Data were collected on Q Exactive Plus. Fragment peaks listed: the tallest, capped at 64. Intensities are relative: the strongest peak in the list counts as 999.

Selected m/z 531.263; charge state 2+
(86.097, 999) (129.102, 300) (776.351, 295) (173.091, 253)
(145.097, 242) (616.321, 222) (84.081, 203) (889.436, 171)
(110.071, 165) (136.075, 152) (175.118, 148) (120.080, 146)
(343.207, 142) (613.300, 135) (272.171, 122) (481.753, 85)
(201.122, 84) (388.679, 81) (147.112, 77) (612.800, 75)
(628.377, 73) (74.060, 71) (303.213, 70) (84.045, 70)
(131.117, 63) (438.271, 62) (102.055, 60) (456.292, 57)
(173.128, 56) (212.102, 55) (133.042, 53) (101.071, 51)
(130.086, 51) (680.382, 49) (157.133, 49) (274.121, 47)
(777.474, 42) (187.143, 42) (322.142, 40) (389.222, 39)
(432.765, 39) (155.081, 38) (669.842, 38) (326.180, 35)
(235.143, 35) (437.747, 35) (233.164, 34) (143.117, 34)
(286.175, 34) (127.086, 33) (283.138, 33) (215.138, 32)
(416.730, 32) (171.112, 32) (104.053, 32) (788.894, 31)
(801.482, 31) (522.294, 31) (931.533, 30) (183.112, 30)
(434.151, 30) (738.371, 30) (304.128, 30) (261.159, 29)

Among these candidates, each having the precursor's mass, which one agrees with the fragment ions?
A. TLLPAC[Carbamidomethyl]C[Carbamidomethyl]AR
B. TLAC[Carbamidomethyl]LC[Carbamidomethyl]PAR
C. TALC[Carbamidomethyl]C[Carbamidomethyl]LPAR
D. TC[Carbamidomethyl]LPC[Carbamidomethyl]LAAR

Candidate C: TALC[Carbamidomethyl]C[Carbamidomethyl]LPAR. In terms of matched b and y ions, the counts are 2 for A, 7 for B, 9 for C and 1 for D.

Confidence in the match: very high, 99%
Matched peaks:
* 175.118 = y_1
* 343.207 = y_3
* 456.292 = y_4
* 616.321 = y_5
* 776.351 = y_6
* 388.679 = y_6²⁺
* 889.436 = y_7
* 173.091 = b_2
* 286.175 = b_3
* 326.180 = y_3-NH3
* 155.081 = b_2-H2O
* 74.060 = a_1
* 145.097 = a_2
* 274.121 = int(LC[Carbamidomethyl])
* 434.151 = int(LC[Carbamidomethyl]C[Carbamidomethyl])
* 86.097 = immonium L/I
* 133.042 = immonium C(cam)